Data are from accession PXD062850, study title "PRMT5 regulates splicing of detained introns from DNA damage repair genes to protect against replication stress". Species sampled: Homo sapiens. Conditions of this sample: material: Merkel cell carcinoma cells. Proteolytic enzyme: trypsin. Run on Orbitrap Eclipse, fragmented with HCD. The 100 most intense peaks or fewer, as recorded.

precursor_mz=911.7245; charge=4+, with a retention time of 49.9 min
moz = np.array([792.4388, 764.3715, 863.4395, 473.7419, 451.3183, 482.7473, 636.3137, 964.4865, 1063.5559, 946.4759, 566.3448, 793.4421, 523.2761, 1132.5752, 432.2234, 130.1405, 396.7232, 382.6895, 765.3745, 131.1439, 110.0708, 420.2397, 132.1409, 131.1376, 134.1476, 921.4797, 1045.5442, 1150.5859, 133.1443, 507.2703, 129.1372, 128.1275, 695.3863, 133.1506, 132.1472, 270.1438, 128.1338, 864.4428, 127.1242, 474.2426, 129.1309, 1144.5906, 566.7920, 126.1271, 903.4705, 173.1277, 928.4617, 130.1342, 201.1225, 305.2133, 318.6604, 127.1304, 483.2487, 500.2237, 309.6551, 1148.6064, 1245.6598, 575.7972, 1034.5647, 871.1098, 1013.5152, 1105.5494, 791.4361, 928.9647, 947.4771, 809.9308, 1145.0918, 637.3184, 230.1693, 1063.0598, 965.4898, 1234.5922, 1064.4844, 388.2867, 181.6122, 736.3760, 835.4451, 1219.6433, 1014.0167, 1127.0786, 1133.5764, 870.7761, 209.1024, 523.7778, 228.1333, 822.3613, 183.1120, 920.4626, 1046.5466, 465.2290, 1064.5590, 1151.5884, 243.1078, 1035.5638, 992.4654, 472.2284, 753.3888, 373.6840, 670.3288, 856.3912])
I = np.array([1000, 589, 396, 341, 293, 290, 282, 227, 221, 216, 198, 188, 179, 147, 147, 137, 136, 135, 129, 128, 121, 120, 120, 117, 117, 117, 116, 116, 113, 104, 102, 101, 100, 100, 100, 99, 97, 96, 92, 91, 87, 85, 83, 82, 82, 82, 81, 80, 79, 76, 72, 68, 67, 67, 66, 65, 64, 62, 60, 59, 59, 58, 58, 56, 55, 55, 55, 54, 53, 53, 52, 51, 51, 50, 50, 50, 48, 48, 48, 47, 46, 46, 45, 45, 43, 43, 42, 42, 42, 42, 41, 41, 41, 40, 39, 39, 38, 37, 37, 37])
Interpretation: [TMTpro]-DSEQVTVSLQNLGIHAGAYHANLEPEDK[TMTpro]
Match confidence: 0.99
Calculated mass: 3642.8775 Da; Error: -2.4 ppm; Matched intensity: 77%; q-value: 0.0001; Protein: ATP-dependent DNA helicase Q1 (RECQL, P46063); Neutral mass: 3642.869 Da
Assigned peaks:
- y4, 792.4388
- b4, 764.3715
- b5, 863.4395
- y1, 451.3183
- b3, 636.3137
- b6, 964.4865
- b7, 1063.5559
- b6-H2O, 946.4759
- y2, 566.3448
- y4 iso1, 793.4421
- b8-H2O, 1132.5752
- reporter ion, 130.1405
- y4 2+, 396.7232
- b4 iso1, 765.3745
- reporter ion, 131.1439
- H immonium, 110.0708
- b1, 420.2397
- reporter ion, 132.1409
- reporter ion, 131.1376
- reporter ion, 134.1476
- y5, 921.4797
- b7-H2O, 1045.5442
- b8, 1150.5859
- reporter ion, 133.1443
- b2, 507.2703
- reporter ion, 129.1372
- reporter ion, 128.1275
- y3, 695.3863
- reporter ion, 133.1506
- reporter ion, 132.1472
- reporter ion, 128.1338
- b5 iso1, 864.4428
- reporter ion, 127.1242
- reporter ion, 129.1309
- b19 2+, 1144.5906
- reporter ion, 126.1271
- y5-H2O, 903.4705
- int. VT-CO, 173.1277
- y14 2+, 928.4617
- reporter ion, 130.1342
- int. VT, 201.1225
- cleaved tag, 305.2133
- reporter ion, 127.1304
- y7, 1148.6064
- b9-H2O, 1245.6598
- y6, 1034.5647
- b22 3+ iso1, 871.1098
- y16 2+, 1013.5152
- y14 2+ iso1, 928.9647
- b6-H2O iso1, 947.4771
- b19 2+ iso1, 1145.0918
- b3 iso1, 637.3184
- b18 2+, 1063.0598
- b6 iso1, 965.4898
- a4, 736.3760
- a5, 835.4451
- y8, 1219.6433
- y16 2+ iso1, 1014.0167
- y18 2+, 1127.0786
- b8-H2O iso1, 1133.5764
- b22 3+, 870.7761
- int. HA, 209.1024
- int. QV, 228.1333
- int. VT-H2O, 183.1120
- b7-H2O iso1, 1046.5466
- b7 iso1, 1064.5590
- b8 iso1, 1151.5884
- int. QN, 243.1078
- a7, 1035.5638